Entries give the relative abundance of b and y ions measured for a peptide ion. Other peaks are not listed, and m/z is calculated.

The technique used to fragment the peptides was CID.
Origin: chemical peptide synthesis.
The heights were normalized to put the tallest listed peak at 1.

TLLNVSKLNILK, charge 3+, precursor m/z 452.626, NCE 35
628.366 (0.03)(b6)  571.369 (1.00)(y10^2)  514.827 (0.08)(y9^2)  408.271 (0.02)(y7^2)  215.139 (0.08)(b2)  187.144 (0.15)(y3^2)

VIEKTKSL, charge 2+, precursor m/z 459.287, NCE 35
818.498 (0.07)(y7)  786.472 (0.03)(b7)  705.414 (1.00)(y6)  699.440 (0.23)(b6)  576.372 (0.19)(y5)  571.345 (0.06)(b5)
470.297 (0.04)(b4)  448.277 (0.10)(y4)  409.753 (0.35)(y7^2)  393.740 (0.16)(b7^2)  353.211 (0.08)(y6^2)  350.224 (0.02)(b6^2)
347.229 (0.05)(y3)  342.202 (0.05)(b3)  219.134 (0.13)(y2)  213.160 (0.25)(b2)

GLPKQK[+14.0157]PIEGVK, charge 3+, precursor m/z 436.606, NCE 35
642.382 (0.03)(y6)  581.353 (0.05)(b11^2)  569.353 (1.00)(y10^2)  531.819 (0.02)(b10^2)  524.319 (0.01)(b5)  520.827 (0.04)(y9^2)
503.308 (0.02)(b9^2)  456.779 (0.04)(y8^2)  396.261 (0.01)(b4)  392.750 (0.01)(y7^2)  382.245 (0.01)(b7^2)  321.695 (0.02)(y6^2)
303.203 (0.03)(y3)  171.113 (0.03)(b2)  147.113 (0.02)(y1)

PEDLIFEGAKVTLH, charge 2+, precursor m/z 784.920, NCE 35
1413.762 (0.53)(b13)  1342.737 (0.05)(y12)  1300.678 (0.13)(b12)  1227.710 (0.07)(y11)  1199.631 (0.17)(b11)  1114.625 (0.26)(y10)
1100.562 (0.09)(b10)  1001.541 (1.00)(y9)  972.467 (0.09)(b9)  901.430 (0.03)(b8)  854.473 (0.30)(y8)  844.409 (0.16)(b7)
736.393 (0.06)(y13^2)  725.430 (0.47)(y7)  715.366 (0.12)(b6)  707.385 (0.07)(b13^2)  671.872 (0.25)(y12^2)  668.409 (0.08)(y6)
650.843 (0.02)(b12^2)  614.358 (0.11)(y11^2)  600.319 (0.02)(b11^2)  597.372 (0.14)(y5)  568.298 (0.24)(b5)  557.816 (0.03)(y10^2)
550.785 (0.01)(b10^2)  501.274 (0.02)(y9^2)  469.277 (0.10)(y4)  455.214 (0.34)(b4)  427.740 (0.02)(y8^2)  370.208 (0.07)(y3)
342.130 (0.40)(b3)  269.161 (0.04)(y2)  227.103 (0.02)(b2)

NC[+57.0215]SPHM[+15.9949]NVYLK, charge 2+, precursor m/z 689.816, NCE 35
1232.519 (0.25)(b10)  1119.435 (0.11)(b9)  1104.551 (0.56)(y9)  1017.519 (1.00)(y8)  956.371 (0.17)(b8)  920.466 (0.11)(y7)
857.303 (0.06)(b7)  783.407 (0.14)(y6)  743.260 (0.06)(b6)  636.372 (0.31)(y5)  632.794 (0.42)(y10^2)  616.763 (0.11)(b10^2)
596.225 (0.11)(b5)  560.221 (0.06)(b9^2)  552.779 (0.19)(y9^2)  522.329 (0.06)(y4)  509.263 (0.31)(y8^2)  478.689 (0.06)(b8^2)
460.737 (0.19)(y7^2)  459.166 (0.06)(b4)  429.155 (0.03)(b7^2)  423.260 (0.25)(y3)  362.113 (0.14)(b3)  275.081 (0.33)(b2)
260.197 (0.08)(y2)